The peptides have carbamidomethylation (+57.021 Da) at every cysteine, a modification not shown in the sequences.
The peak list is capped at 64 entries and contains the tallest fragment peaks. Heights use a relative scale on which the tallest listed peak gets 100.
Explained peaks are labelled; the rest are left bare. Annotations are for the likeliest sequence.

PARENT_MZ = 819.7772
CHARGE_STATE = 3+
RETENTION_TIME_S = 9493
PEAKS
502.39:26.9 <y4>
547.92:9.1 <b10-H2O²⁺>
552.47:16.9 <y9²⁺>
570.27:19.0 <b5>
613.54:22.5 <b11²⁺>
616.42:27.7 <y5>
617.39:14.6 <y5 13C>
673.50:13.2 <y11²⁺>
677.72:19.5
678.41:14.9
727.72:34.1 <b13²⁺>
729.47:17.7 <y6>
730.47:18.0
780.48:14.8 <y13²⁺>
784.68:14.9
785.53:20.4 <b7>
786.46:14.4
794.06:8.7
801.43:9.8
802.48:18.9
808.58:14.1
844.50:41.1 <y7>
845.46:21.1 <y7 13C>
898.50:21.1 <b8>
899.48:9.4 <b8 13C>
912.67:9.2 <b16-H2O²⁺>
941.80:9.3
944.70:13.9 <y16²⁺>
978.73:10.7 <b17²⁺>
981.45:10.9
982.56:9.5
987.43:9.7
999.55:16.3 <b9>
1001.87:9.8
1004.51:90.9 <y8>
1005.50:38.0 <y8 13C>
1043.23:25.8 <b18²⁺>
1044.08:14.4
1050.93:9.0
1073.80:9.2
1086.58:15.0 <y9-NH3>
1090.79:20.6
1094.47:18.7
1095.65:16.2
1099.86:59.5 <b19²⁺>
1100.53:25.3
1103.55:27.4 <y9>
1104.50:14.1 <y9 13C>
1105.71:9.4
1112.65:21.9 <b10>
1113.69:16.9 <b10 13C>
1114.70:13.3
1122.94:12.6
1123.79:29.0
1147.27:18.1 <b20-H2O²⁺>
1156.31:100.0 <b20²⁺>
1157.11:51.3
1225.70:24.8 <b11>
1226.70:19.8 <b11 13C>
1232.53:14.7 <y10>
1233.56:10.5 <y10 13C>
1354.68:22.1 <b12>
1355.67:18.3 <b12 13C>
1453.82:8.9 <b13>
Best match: IVDEISQLTLLEVCDLNELLK, 99%
Mods: only the fixed ones | Chemical formula: C108H185N25O37S | Monoisotopic mass: 2456.3084 Da | Bonds covered: 15 of 20 | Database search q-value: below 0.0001 | Order not fixed by the main ion series: I1-I5, S6-Q7

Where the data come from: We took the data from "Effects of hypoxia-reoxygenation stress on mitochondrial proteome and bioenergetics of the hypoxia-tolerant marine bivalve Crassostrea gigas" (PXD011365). The sample comes from Magallana gigas. The sample: material: gill mitochondria; extract: phosphoprotein-enriched mitochondrial proteins. Proteins were subjected to digestion with trypsin. Spectra were acquired by CID fragmentation. MS2 resolution: low (0.5 m/z tolerance).